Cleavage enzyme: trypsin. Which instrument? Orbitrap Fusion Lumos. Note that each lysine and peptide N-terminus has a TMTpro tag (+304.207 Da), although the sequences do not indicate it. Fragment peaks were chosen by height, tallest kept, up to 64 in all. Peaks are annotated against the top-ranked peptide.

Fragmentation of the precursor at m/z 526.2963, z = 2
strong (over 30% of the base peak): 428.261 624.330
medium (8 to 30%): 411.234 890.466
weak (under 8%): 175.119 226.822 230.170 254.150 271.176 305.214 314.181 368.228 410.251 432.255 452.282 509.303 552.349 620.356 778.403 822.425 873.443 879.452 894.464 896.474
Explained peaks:
175.119 y1 +R
428.261 y4 +PGV
452.282 b1 +F
509.303 b2 +G
624.330 b3 +D
778.403 b5 +PG
314.181 y3-17
410.251 y4-18
411.234 y4-17
254.150 int(PGV)
305.214 whole tag
First choice: FGDPGVR
Reliability: 98%
Also possible: none in contention
Mods: only the fixed ones; Elemental formula: C41[13C]7H75N11[15N]2O13; Monoisotopic mass: 1050.5783 Da; Precursor error: -0.2 ppm; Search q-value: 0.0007; Order taken from the database: P4-G5